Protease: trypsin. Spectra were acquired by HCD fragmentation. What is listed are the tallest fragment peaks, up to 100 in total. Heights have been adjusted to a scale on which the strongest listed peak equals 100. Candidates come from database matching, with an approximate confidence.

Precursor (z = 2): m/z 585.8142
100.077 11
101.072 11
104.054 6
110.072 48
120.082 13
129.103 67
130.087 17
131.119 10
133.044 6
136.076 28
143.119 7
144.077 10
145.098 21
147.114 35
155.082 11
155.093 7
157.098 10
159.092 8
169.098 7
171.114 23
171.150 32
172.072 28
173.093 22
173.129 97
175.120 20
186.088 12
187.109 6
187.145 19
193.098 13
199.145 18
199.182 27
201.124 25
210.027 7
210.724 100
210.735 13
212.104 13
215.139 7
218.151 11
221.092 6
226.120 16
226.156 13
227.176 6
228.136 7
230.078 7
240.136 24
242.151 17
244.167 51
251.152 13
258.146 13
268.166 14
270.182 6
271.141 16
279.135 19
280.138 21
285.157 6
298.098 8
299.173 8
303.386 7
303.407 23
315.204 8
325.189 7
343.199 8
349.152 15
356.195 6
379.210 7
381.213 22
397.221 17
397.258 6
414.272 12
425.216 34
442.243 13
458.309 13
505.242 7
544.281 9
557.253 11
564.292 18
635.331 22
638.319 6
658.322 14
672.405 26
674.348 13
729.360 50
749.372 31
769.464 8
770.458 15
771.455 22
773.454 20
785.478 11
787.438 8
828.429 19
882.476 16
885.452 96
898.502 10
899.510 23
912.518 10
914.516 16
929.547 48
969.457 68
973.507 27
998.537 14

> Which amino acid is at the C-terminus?
K, that is, lysine.

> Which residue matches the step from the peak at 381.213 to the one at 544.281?
Peak-to-peak difference 163.068; matches tyrosine (Y), residue mass 163.063.

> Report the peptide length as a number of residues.
It contains 11 residues.

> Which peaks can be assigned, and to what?
147.114 -> y1, 218.151 -> y2, 381.213 -> y3, 544.281 -> y4, 658.322 -> y5, 729.360 -> y6, 828.429 -> y7, 885.452 -> y8, 998.537 -> y9, 173.093 -> b2, 343.199 -> b4, 129.103 -> y1-18, 130.087 -> y1-17, 201.124 -> y2-17, 155.082 -> b2-18, 268.166 -> b3-18, 325.189 -> b4-18, 145.098 -> a2, 315.204 -> a4, 228.136 -> int(GVA), 270.182 -> int(IGV), 285.157 -> int(VAN), 349.152 -> int(ANY), 136.076 -> imm. Y

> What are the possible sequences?
ATIGVANYYAK
P(correct): 99%

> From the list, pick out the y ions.
y1, y2, y3, y4, y5, y6, y7, y8 and y9.